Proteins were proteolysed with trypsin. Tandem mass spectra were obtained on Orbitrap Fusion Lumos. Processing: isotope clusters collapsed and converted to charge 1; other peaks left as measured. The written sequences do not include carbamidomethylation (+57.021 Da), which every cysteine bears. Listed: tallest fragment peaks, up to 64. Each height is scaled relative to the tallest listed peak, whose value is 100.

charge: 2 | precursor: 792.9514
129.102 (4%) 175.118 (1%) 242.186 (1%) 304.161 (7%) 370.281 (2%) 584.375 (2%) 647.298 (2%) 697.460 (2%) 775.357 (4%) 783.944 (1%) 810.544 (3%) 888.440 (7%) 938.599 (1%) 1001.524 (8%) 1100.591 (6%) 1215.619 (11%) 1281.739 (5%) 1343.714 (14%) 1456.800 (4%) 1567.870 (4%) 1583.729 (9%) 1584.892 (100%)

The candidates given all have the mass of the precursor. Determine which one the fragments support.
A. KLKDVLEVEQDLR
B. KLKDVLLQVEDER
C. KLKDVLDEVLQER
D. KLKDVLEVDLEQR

B, which is KLKDVLLQVEDER. Matches among the b and y ions: 11 for A, 17 for B, 13 for C and 11 for D.

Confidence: 99%
Annotation: 175.118 is y1, 304.161 is y2, 647.298 is y5, 775.357 is y6, 888.440 is y7, 1001.524 is y8, 1100.591 is y9, 1215.619 is y10, 1343.714 is y11, 1456.800 is y12, 242.186 is b2, 370.281 is b3, 584.375 is b5, 697.460 is b6, 810.544 is b7, 938.599 is b8, 1281.739 is b11, 783.944 is precursor-H2O++, 1584.892 is precursor